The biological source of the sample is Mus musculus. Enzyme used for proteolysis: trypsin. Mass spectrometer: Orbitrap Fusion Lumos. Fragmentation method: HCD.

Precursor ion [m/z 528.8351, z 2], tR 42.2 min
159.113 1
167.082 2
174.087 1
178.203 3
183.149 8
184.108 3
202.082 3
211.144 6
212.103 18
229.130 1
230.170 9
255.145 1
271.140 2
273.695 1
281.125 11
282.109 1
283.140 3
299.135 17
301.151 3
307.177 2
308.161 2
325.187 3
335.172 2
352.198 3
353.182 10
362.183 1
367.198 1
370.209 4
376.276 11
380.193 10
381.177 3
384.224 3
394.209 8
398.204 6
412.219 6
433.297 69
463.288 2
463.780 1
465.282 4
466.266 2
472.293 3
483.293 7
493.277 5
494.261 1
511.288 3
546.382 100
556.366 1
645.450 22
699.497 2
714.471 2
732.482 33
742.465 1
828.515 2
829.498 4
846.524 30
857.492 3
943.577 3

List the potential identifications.
LPNSVLGK(tmt) [confident, 99%]

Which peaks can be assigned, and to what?
546.382 y3
433.297 y2
732.482 y5
846.524 y6
645.450 y4
212.103 int PN
299.135 int PNS
376.276 y1
281.125 int PNS-H2O
230.170 cleaved tag
394.209 b4-H2O
183.149 a2
483.293 a5
412.219 b4
211.144 b2
398.204 int PNSV
493.277 b5-H2O
829.498 y6-NH3
472.293 y7++
301.151 int NSV
184.108 int PN-CO
202.082 int NS
943.577 y7
325.187 b3
283.140 int NSV-H2O
384.224 a4
511.288 b5
714.471 y5-H2O
828.515 y6-H2O
307.177 b3-H2O
308.161 b3-NH3
463.288 y7-H2O++
463.780 y7-NH3++
174.087 int NS-CO
494.261 b5-NH3

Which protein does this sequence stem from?
EH domain-containing protein 3 (Ehd3, Q9QXY6), residues 476 to 483; the same sequence is also encoded elsewhere (other genes: 1).

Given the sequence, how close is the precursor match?
The m/z should be 528.8344 in theory, so the error is +1.4 ppm.